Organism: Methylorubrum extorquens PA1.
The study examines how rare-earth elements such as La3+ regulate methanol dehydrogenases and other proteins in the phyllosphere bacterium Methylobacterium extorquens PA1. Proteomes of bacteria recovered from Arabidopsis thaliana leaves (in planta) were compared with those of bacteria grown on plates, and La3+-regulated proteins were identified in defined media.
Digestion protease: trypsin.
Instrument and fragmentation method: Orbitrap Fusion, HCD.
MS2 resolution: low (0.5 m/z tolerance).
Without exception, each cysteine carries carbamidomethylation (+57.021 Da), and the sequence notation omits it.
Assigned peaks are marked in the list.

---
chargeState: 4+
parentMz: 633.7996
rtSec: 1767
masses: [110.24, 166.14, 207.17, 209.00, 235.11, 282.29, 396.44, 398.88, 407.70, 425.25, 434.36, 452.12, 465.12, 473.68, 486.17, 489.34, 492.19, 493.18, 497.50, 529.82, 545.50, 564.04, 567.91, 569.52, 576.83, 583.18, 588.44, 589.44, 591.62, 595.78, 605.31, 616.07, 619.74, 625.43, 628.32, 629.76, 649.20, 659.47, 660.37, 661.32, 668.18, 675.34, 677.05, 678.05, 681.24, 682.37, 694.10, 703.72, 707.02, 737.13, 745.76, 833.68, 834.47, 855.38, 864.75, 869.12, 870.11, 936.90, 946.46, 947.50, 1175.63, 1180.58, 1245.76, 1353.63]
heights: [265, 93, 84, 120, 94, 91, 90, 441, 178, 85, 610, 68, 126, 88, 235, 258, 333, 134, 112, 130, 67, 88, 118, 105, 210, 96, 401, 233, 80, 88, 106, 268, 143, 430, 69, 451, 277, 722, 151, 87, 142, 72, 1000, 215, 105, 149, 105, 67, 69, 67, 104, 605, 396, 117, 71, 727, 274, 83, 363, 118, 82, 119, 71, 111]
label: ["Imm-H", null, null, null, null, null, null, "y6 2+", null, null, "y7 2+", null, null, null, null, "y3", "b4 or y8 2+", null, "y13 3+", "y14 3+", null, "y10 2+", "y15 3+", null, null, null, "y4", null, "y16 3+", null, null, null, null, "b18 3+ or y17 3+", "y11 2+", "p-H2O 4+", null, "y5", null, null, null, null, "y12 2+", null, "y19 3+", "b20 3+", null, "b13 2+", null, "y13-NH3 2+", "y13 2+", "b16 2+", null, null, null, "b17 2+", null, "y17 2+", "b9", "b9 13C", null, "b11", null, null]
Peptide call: YRGDPATANPHPEGSDAHAVWQR
Est. probability: 99%
Other possibilities: none found
Mods: none
Chemical formula: C109H158N36O35
Calculated monoisotopic mass: 2531.1690 Da
Precursor mass error: +0.1 ppm
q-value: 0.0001
Protein: Uncharacterized protein (BK022_22425, A0A1S1P1I1)
Position in protein: 20-42
Precursor neutral mass: 2531.169 Da